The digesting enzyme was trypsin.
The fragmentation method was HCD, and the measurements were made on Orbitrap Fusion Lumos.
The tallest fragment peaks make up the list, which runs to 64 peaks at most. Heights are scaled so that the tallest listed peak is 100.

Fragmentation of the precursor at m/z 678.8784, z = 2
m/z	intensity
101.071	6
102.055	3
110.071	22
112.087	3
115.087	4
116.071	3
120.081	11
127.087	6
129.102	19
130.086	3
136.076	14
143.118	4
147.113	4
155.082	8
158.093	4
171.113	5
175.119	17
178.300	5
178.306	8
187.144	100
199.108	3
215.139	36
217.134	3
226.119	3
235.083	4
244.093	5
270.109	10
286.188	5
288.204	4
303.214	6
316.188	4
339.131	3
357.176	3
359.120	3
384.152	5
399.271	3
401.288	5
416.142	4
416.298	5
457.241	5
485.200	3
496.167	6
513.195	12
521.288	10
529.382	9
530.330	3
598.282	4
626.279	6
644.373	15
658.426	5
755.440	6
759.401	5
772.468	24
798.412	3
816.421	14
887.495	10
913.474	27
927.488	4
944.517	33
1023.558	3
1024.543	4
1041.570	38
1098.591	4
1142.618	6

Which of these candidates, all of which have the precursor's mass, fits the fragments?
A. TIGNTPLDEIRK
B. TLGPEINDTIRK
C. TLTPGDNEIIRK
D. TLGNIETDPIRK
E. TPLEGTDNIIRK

C = TLTPGDNEIIRK.

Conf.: confident, 99%
Annotation: 147.113: y1 | 303.214: y2 | 416.298: y3 | 529.382: y4 | 658.426: y5 | 772.468: y6 | 887.495: y7 | 944.517: y8 | 1041.570: y9 | 521.288: y9++ | 1142.618: y10 | 215.139: b2 | 316.188: b3 | 129.102: y1-H2O | 130.086: y1-NH3 | 286.188: y2-NH3 | 399.271: y3-NH3 | 755.440: y6-NH3 | 927.488: y8-NH3 | 1023.558: y9-H2O | 1024.543: y9-NH3 | 187.144: a2 | 127.087: internal PG-CO | 155.082: internal PG | 171.113: internal TP-CO | 199.108: internal TP | 244.093: internal NE | 270.109: internal PGD | 357.176: internal NEI | 359.120: internal DNE | 384.152: internal PGDN | 416.142: internal GDNE | 513.195: internal PGDNE | 626.279: internal PGDNEI | 102.055: immonium E | 112.087: immonium R-NH3